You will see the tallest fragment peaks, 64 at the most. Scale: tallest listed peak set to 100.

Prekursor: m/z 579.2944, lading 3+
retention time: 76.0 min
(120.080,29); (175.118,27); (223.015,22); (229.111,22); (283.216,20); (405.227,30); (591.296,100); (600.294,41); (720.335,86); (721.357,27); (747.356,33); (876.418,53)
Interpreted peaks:
* 175.118 = y(1) +R
* 405.227 = y(3) +VM
* 591.296 = y(5) +GE
* 720.335 = y(6) +E
* 876.418 = y(8) +GV
* 600.294 = b(6)
* 747.356 = b(7) +F
* 120.080 = immonium F
Call: KADLGDFLGVEGEVMR
Conf.: fairly confident, 90%
Next best: n/a
PTMs: none
Precursor error: +0.2 ppm
Share of listed intensity explained: 82%
Backbone bonds with an ion: 7 of 15
Observed mass: 1734.861 Da
Stretches of unproven order: K1-D6, G9-V10, G12-E13, V14-M15

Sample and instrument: The study's record names Streptococcus pneumoniae TIGR4 and Streptococcus pneumoniae D39. Conditions of this sample: strain: D39; genotype: wild type; material: cell lysate; extract: size-exclusion fractions 4-5, >10 kDa, SDS-PAGE band. The protease used was trypsin. Instrument for these spectra: Q Exactive HF.